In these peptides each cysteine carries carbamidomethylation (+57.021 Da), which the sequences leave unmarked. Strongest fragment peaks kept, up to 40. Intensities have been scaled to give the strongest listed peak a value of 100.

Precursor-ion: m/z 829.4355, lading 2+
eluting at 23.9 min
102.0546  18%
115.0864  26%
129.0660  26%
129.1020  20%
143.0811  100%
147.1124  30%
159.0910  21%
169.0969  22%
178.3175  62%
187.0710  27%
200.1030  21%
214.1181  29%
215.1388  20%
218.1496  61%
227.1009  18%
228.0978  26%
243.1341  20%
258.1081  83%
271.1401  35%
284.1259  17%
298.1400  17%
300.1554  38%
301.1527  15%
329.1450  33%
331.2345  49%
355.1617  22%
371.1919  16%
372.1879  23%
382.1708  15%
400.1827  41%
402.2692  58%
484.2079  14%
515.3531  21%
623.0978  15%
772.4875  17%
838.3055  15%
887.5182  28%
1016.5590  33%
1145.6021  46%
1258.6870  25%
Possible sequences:
1. AAAGELEEDSGLLALAK [0.99]
PTMs: none
Theoretical neutral mass: 1656.8570 Da
Bonds covered: 13 of 16
Measured neutral mass: 1656.856 Da
Order taken from the database: S10-L12
Peak annotations:
- imm. E, 102.0546
- a(2), 115.0864
- internal AG, 129.0660
- y(1)-H2O, 129.1020
- b(2), 143.0811
- y(1), 147.1124
- internal GE, 187.0710
- internal AAG, 200.1030
- b(3), 214.1181
- internal EL-CO, 215.1388
- y(2), 218.1496
- internal EL, 243.1341
- internal AGE, 258.1081
- b(4), 271.1401
- internal GEL, 300.1554
- internal AAGE, 329.1450
- y(3), 331.2345
- internal AGEL, 371.1919
- a(5), 372.1879
- b(5)-H2O, 382.1708
- b(5), 400.1827
- y(4), 402.2692
- y(5), 515.3531
- y(8), 772.4875
- y(9), 887.5182
- y(10), 1016.5590
- y(11), 1145.6021
- y(12), 1258.6870

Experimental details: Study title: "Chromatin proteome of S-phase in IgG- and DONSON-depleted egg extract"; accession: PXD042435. The sample was prepared from Xenopus laevis. Experimental condition: material: egg extract replicating chromatin; fraction: band 10. Enzyme used for proteolysis: trypsin. Acquisition instrument: Orbitrap Fusion Lumos.